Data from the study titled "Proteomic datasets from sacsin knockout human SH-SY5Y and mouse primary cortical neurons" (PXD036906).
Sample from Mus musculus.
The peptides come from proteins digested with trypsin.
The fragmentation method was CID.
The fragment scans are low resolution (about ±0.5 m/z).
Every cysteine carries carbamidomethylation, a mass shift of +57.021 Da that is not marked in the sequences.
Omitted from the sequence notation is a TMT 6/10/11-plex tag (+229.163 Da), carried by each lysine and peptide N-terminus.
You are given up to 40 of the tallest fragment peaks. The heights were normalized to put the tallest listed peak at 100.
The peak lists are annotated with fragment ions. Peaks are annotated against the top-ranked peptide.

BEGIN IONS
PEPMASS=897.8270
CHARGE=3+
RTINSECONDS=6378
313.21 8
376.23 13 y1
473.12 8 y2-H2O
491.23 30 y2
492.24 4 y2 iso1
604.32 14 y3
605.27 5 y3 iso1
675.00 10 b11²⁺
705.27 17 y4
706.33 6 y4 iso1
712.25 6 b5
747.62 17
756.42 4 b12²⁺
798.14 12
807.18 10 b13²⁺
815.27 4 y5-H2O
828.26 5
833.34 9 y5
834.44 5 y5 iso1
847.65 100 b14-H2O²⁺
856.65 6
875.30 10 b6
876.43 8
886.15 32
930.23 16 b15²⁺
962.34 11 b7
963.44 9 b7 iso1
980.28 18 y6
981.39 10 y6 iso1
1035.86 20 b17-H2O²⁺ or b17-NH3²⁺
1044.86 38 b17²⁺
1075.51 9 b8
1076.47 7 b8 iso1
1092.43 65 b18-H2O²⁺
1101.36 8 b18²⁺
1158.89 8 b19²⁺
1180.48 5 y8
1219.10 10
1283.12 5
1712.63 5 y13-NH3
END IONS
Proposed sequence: NLAALYSIGDTYTVFQTLDK
Chance of being right: 0.99
Molecular formula: C118[13C]8H197N25[15N]2O37
Share of listed intensity explained: 83%
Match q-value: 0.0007
Measured neutral mass: 2690.459 Da
Stretches of unproven order: N1-L5, G9-T11